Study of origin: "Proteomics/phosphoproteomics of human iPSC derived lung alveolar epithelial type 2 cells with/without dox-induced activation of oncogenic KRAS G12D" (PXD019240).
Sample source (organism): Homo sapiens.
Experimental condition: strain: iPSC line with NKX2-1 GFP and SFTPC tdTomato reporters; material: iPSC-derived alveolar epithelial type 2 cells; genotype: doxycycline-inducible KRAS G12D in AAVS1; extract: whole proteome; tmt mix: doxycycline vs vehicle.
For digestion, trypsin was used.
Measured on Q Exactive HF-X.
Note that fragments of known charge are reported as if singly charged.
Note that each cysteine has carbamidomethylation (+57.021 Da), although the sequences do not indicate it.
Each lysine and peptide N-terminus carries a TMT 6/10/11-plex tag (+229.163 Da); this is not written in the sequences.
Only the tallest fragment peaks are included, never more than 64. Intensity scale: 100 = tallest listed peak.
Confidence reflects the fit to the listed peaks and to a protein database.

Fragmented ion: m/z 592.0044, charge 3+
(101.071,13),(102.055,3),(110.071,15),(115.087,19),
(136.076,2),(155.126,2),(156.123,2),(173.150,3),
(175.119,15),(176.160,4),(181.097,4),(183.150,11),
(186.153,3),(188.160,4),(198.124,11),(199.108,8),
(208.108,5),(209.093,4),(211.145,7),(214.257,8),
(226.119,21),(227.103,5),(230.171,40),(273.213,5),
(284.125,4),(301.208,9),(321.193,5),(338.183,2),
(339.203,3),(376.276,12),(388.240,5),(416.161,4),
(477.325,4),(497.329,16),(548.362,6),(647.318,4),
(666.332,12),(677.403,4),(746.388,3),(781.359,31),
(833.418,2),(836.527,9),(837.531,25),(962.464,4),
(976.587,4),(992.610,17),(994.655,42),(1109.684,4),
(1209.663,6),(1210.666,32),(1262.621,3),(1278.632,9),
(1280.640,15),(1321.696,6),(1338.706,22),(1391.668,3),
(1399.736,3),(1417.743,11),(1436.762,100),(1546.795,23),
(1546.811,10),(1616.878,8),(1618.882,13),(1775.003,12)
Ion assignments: 376.276 (y1 +K) | 497.329 (y4(2+) +PYK) | 301.208 (b1 +A) | 388.240 (b2 +S) | 666.332 (b4 +YD) | 781.359 (b5 +D) | 273.213 (a1) | 136.076 (Y immonium) | 230.171 (intact tag)
Matches:
1. ASYDDPYKK (confidence 0.90)
Monoisotopic mass: 1772.9917 Da
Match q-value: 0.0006
Protein: RNA-binding protein 14 (RBM14, Q96PK6)
Protein's organism: Homo sapiens
Measured neutral mass: 1772.991 Da
Order not shown by the fragments: Y3-D4, P6-K8